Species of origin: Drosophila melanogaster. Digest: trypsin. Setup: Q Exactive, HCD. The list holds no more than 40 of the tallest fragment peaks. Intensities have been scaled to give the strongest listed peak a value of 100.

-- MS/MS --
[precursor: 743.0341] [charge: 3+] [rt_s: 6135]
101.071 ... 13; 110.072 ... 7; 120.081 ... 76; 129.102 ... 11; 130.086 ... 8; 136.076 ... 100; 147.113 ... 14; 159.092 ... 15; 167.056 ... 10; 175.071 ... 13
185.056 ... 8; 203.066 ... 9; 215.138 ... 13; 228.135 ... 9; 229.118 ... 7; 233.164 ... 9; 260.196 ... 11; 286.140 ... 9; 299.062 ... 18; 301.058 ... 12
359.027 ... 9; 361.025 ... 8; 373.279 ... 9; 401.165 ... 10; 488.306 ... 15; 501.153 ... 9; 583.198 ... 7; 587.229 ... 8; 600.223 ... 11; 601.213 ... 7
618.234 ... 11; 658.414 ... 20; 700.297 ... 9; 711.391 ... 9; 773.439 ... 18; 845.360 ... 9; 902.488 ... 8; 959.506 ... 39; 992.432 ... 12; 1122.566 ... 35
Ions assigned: 147.11 [y1]; 260.20 [y2]; 373.28 [y3]; 488.31 [y4]; 658.41 [y6]; 773.44 [y7]; 902.49 [y8]; 959.51 [y9]; 1122.57 [y10]; 203.07 [b2]; 618.23 [b6]; 845.36 [b8]; 992.43 [b9]; 129.10 [y1-H2O]; 130.09 [y1-NH3]; 185.06 [b2-H2O]; 501.15 [b5-H2O]; 600.22 [b6-H2O]; 601.21 [b6-NH3]; 175.07 [a2]; 228.14 [int. VQ]; 229.12 [int. LD]; 286.14 [int. DGL]; 401.17 [int. DGLD]; 101.07 [imm(Q)]; 120.08 [imm(F)]; 136.08 [imm(Y)]
Leading candidate: DSDNSVVQFLYGEDGLDILK (confident, 99%)
PTMs: none; Precursor mass error: +5.1 ppm; Explained intensity: 79%; Bond coverage: 13 of 19; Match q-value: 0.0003; Source protein: DNA-directed RNA polymerase I subunit RPA1 (RpI1, P91875); Location: 987-1006; Measured neutral mass: 2226.080 Da; Stretches of unproven order: D1-S2, D3-V6, V7-Q8, G15-L16